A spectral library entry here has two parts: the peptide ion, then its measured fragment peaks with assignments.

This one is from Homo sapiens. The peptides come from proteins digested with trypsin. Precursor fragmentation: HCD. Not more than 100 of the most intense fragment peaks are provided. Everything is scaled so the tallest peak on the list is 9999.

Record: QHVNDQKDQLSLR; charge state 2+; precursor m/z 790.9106
	110.072 1716 <imm(H)>
	129.103 2916
	147.113 1219
	166.061 701
	169.097 580
	175.119 3843 <y1>
	178.054 1243
	197.104 783
	204.135 831
	208.071 915
	210.026 1274
	220.120 1778
	221.104 2075
	225.098 4786
	237.135 665 <HV internal>
	248.114 3047 <b2-H2O>
	249.098 8360 <b2-NH3>
	260.041 1619
	266.125 2734 <b2>
	272.124 692
	302.073 1205
	302.134 1074
	304.089 676
	310.179 570
	318.178 1552
	340.159 1971
	345.076 1435
	347.093 2364
	347.182 866 <b3-H2O>
	348.166 1751 <b3-NH3>
	361.189 600
	365.194 2050 <b3>
	366.145 798
	375.235 1436 <y3>
	384.156 1076
	385.206 627
	399.096 575
	410.133 785
	412.139 1160
	412.220 549
	417.111 796
	417.246 779
	430.231 4565
	437.146 715
	438.131 1250
	439.127 1044
	443.091 797
	456.155 4185
	461.100 2287
	462.210 920 <b4-NH3>
	488.321 620 <y4>
	520.296 940
	544.274 1246
	557.201 553
	560.182 565
	565.786 1322
	573.198 1441
	574.192 791
	575.203 920
	576.253 1376 <b5-H2O>
	577.239 1769 <b5-NH3>
	582.777 965
	594.263 535 <b5>
	596.248 718
	601.194 5364
	608.811 705
	609.301 4085
	616.378 3422 <y5>
	619.206 982
	645.234 555
	649.302 558
	658.353 1121 <y11^2>
	685.298 707
	688.267 862
	694.255 588
	703.303 679
	711.276 1622
	718.363 1466 <y12-NH3^2>
	726.885 1595 <y12^2>
	729.288 9619
	731.408 2182 <y6>
	732.393 584
	738.406 1471
	747.296 9424
	772.904 558
	773.394 2610
	781.906 7194 <p-H2O^2>
	782.401 9999 <p-NH3^2>
	801.353 921
	859.499 1399 <y7>
	900.422 610
	948.428 535
	970.540 889 <y8-NH3>
	987.560 3178 <y8>
	993.500 3258
	1102.583 1837 <y9>
	1199.593 1167 <y10-NH3>
	1216.628 5621 <y10>
	1298.662 675 <y11-NH3>
	1315.699 4316 <y11>
Estimated confidence: secure

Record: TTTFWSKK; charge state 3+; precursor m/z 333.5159
	101.071 550
	104.053 341
	110.072 705
	112.076 1832
	113.071 402
	120.081 7177 <imm(F)>
	120.577 436
	129.102 7841 <y1-H2O>
	130.065 1888
	130.086 9999 <y1-NH3>
	132.081 681
	133.127 896
	136.076 897
	137.103 439
	137.116 1027
	139.086 372
	140.071 402
	141.102 495
	143.118 856
	147.113 2893 <y1>
	152.576 442
	153.102 898
	155.127 484
	156.113 879
	157.097 2610
	159.077 843
	159.092 4245 <imm(W)>
	167.082 364
	169.097 856
	169.134 679
	170.060 462
	171.150 1040
	175.086 415
	175.108 4978 <a2>
	175.119 352
	176.108 730
	177.102 511
	185.092 1870 <b2-H2O>
	187.087 330
	188.113 1051
	195.088 321
	197.128 611
	198.124 492 <SK-H2O internal>
	199.180 1006
	201.105 747
	203.103 1882 <b2>
	216.135 2929 <SK internal>
	221.129 7406 <TF-CO internal>
	229.100 432
	231.113 494 <TF-H2O internal>
	232.684 460
	234.147 641
	237.646 368
	240.134 1610
	249.123 947 <TF internal>
	250.166 337
	257.197 502 <y2-H2O>
	268.130 411
	274.138 446
	275.208 1631 <y2>
	287.142 345
	287.825 517
	288.134 355
	304.143 1251
	306.160 616
	311.219 331
	312.836 1152
	318.145 338
	325.223 705
	331.161 330
	331.234 337
	344.160 469
	344.230 535 <y3-H2O>
	348.194 1412 <y5^2>
	353.218 1215
	362.240 4309 <y3>
	375.217 1290
	389.714 371 <y6-H2O^2>
	398.721 1293 <y6^2>
	402.214 580 <WSK internal>
	402.272 392
	403.214 2102
	422.720 600
	439.261 1012
	443.254 701
	449.245 510 <y7^2>
	461.272 502
	480.242 316
	499.325 1571
	529.310 319
	530.309 853 <y4-H2O>
	531.300 429
	548.319 6376 <y4>
	552.347 901
	556.332 545
	566.330 446
	574.426 606
	626.366 424
	695.388 3942 <y5>
	796.432 545 <y6>
Estimated confidence: secure

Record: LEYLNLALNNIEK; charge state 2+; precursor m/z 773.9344
	129.103 220 <y1-H2O>
	130.087 164 <y1-NH3>
	136.077 3964 <imm(Y)>
	147.114 749 <y1>
	155.119 134
	183.115 278
	197.130 167
	200.141 536 <LN-CO internal>
	215.141 3952 <a2>
	215.630 101
	228.136 1478 <LN internal>
	229.095 234 <NN internal>
	240.136 140
	243.136 9428 <b2>
	247.109 138
	249.161 2282 <YL-CO internal>
	258.147 652 <y2-H2O>
	265.120 193 <EY-CO internal>
	276.157 1243 <y2>
	277.156 1114 <YL internal>
	279.173 109
	293.114 440 <EY internal>
	295.015 163
	295.132 182
	299.173 558 <NLA internal>
	305.992 148
	311.199 289
	312.157 131
	341.221 489 <LNL internal>
	342.182 877 <LNN internal>
	361.178 300
	388.189 563 <b3-H2O>
	389.242 468 <y3>
	391.201 1529 <YLN internal>
	395.233 247
	396.194 148
	405.804 159
	405.853 226
	406.200 5961 <b3>
	412.257 209 <LNLA internal>
	413.218 581 <ALNN internal>
	427.264 223
	453.238 202
	455.268 159 <LNNI internal>
	471.217 194
	475.220 297
	476.289 230
	481.281 167
	491.290 546 <a4>
	498.304 144
	503.217 419
	503.287 1444 <y4>
	509.278 542
	519.285 525 <b4>
	520.246 161 <EYLN internal>
	526.302 795
	575.319 177
	588.309 948
	600.303 289 <y5-NH3>
	615.320 471 <b5-H2O>
	616.304 1678 <b5-NH3>
	617.330 3181 <y5>
	633.325 1005 <b5>
	639.385 151
	640.355 200
	701.389 654
	713.388 179 <y6-NH3>
	729.382 199 <b6-NH3>
	730.415 5024 <y6>
	736.404 284
	746.411 684 <b6>
	753.436 435
	784.430 254 <y7-NH3>
	800.424 274 <b7-NH3>
	801.453 9999 <y7>
	817.454 274 <b7>
	829.504 218
	898.486 168
	914.538 4345 <y8>
	1011.556 1110 <y9-NH3>
	1028.581 7729 <y9>
	1124.639 527 <y10-NH3>
	1141.668 3642 <y10>
	1152.634 181
	1287.710 249 <y11-NH3>
	1304.732 2802 <y11>
	1316.002 170
	1415.745 192
Estimated confidence: secure

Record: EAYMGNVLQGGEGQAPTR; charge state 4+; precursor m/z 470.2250
	101.071 1578 <imm(Q)>
	102.055 1778 <a1>
	104.053 1097 <imm(M)>
	110.072 9999
	112.087 423 <imm(R-NH3)>
	115.050 546
	120.081 4314
	127.087 504
	129.066 768
	129.102 2251
	130.050 472
	130.087 887
	131.118 550
	136.076 6625 <imm(Y)>
	141.066 463
	143.118 2636
	144.081 520
	147.113 1377
	155.081 947
	157.133 431
	158.092 756 <y1-NH3>
	159.077 426
	166.098 491
	168.077 402
	169.061 866
	171.113 594
	172.072 742
	173.092 828 <a2>
	175.119 4614 <y1>
	183.077 570 <b2-H2O>
	185.165 633
	186.087 1256
	187.071 1669
	187.113 1728 <y3^2>
	187.143 368
	195.090 542
	199.107 402
	199.180 981
	201.087 838 <b2>
	201.122 587
	211.119 404
	215.139 409
	226.119 607
	227.175 374
	239.114 1880
	242.150 899
	244.092 1033 <GGE internal>
	244.165 980
	251.150 538
	255.145 555
	259.139 410 <y2-NH3>
	267.115 488
	271.141 622 <GNV internal>
	272.171 2651
	276.167 1044 <y2>
	297.120 496
	303.111 654 <MGN internal>
	311.182 511
	318.144 545
	346.139 906 <b3-H2O>
	354.140 478
	355.123 599
	356.192 922 <y3-NH3>
	360.694 465
	364.150 630 <b3>
	373.219 6645 <y3>
	401.183 576
	402.180 453 <MGNV internal>
	442.223 370
	444.257 3581 <y4>
	460.787 3166
	464.229 734
	474.305 459
	477.179 409 <b4-H2O>
	491.739 1136 <y10-H2O^2>
	514.299 1721
	519.264 376
	545.304 414
	554.780 460
	555.290 574 <y5-NH3>
	572.314 502 <y5>
	587.388 792
	598.312 597 <y12-NH3^2>
	612.314 597 <y6-NH3>
	613.374 794
	623.320 392
	629.339 1643 <y6>
	665.335 873
	666.256 410 <b6>
	700.473 2303
	747.311 661 <b7-H2O>
	748.301 506 <b7-NH3>
	765.320 404 <b7>
	796.376 710
	801.519 2389
	811.504 1324
	812.531 518
	815.400 488 <y8>
	872.423 1129 <y9>
	883.437 379
Estimated confidence: secure